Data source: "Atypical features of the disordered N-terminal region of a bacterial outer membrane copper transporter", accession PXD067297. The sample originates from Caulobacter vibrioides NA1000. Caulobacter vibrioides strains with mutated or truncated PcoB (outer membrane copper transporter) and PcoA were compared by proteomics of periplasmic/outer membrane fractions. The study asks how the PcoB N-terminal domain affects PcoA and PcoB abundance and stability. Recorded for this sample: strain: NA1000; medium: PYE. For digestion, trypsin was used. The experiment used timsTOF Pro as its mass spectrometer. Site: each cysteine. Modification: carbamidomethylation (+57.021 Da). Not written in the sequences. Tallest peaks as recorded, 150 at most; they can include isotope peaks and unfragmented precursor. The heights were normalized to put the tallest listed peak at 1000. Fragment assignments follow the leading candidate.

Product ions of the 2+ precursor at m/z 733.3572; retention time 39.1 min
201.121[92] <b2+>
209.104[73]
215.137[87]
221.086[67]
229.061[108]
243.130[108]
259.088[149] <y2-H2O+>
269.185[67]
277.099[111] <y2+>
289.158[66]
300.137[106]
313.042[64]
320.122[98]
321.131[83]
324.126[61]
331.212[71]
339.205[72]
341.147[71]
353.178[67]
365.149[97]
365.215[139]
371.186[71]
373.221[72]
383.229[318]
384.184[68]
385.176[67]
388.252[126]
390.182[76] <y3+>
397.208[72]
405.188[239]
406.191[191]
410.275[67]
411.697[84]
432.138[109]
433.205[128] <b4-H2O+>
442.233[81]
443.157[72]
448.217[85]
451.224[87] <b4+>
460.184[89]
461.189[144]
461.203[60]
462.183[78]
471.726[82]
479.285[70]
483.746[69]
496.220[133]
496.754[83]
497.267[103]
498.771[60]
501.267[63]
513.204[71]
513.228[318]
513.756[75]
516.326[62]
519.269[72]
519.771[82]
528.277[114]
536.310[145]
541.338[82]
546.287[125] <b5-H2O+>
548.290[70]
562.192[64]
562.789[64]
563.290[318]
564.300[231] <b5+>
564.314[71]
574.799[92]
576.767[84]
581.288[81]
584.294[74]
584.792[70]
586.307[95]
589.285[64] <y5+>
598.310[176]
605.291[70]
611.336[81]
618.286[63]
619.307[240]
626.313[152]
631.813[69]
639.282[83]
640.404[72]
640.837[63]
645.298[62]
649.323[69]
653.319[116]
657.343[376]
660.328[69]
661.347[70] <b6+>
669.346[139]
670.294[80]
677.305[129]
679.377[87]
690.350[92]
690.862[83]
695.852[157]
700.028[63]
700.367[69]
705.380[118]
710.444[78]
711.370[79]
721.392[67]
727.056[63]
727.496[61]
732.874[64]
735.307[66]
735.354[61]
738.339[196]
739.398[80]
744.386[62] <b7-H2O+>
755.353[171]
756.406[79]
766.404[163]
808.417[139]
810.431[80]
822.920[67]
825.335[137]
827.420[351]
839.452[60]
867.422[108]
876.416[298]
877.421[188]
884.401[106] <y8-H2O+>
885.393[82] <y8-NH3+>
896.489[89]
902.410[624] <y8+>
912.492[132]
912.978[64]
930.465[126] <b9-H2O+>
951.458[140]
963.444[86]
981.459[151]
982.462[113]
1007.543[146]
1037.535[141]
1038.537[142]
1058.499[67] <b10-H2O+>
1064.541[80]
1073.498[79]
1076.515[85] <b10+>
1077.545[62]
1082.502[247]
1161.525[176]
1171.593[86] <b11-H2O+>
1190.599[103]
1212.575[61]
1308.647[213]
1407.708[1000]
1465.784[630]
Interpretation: LSYSLPTDAQIEE [moderate]
Observed mass: 1464.700 Da